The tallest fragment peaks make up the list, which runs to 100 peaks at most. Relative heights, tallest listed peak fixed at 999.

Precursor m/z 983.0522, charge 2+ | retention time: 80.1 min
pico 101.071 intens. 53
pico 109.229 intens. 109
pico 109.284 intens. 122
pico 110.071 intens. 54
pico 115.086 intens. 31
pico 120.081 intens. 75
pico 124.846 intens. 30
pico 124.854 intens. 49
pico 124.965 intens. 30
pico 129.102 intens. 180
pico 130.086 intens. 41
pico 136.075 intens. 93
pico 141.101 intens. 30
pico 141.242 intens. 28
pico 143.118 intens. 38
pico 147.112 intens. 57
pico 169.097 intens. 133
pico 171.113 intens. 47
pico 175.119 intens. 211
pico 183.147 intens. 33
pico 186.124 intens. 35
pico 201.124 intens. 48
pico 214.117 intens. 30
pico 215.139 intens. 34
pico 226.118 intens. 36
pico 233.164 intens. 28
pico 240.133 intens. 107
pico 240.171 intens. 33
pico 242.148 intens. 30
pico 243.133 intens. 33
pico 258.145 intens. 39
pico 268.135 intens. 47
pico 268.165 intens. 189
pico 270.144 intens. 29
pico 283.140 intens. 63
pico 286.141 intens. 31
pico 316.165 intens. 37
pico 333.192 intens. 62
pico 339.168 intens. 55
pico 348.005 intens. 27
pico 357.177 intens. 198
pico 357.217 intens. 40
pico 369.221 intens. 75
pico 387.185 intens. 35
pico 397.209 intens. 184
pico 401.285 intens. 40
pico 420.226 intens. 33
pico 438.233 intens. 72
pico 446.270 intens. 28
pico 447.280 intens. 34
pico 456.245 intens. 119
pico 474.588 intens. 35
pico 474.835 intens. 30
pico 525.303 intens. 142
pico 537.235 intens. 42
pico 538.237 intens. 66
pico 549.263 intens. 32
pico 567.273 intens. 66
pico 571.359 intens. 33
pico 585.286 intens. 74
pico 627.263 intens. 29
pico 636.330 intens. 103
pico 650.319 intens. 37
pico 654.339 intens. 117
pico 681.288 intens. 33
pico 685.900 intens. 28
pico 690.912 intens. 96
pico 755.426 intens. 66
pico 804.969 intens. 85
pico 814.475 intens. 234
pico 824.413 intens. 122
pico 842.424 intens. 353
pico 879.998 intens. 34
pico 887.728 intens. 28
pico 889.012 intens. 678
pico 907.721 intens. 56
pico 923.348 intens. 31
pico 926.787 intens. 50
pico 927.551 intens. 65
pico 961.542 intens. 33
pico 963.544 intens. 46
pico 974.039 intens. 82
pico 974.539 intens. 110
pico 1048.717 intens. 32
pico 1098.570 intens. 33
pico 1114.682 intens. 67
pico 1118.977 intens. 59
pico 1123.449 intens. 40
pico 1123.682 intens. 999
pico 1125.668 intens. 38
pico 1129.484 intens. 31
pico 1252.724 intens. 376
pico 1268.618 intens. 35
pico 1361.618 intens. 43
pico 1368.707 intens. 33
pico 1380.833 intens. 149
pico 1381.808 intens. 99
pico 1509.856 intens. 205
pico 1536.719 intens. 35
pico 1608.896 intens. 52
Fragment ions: 175.119 is y1, 401.285 is y3, 814.475 is y8, 1123.682 is y11, 1252.724 is y12, 690.912 is y13++, 1509.856 is y14, 755.426 is y14++, 804.969 is y15++, 889.012 is y17++, 286.141 is b3, 357.177 is b4, 456.245 is b5, 585.286 is b6, 842.424 is b8, 339.168 is b4-H2O, 438.233 is b5-H2O, 567.273 is b6-H2O, 824.413 is b8-H2O, 258.145 is a3, 974.039 is p-H2O++, 974.539 is p-NH3++, 141.101 is PA-CO internal, 143.118 is AV-CO internal, 169.097 is PA internal, 171.113 is AV internal, 215.139 is LE-CO internal, 243.133 is LE internal, 268.165 is PAV internal, 270.144 is TPA internal, 387.185 is EKE internal, 397.209 is PAVE internal, 525.303 is PAVEK internal
Likeliest peptide: STPAVEKEPVLGGGLELIR (prob. 99%)
Calculated monoisotopic mass: 1964.0942 Da | Precursor error: -2.2 ppm | Matched intensity: 60% | Cleavages seen: 10 of 18 | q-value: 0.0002 | Order taken from the database: S1-T2, P9-L11, G12-E16

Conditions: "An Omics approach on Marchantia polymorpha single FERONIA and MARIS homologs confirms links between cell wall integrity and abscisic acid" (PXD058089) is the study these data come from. The sample analysed here came from Marchantia polymorpha. Sample conditions: run type: fraction series; material: thallus with rhizoids; pooled conditions: Tak-1, Tak-2, Mpfer-1, Mpmri-1; extract: strong cation exchange fractionation; fraction: SCX fraction 8. Cleaved with trypsin. Data were collected with HCD fragmentation on Q Exactive Plus.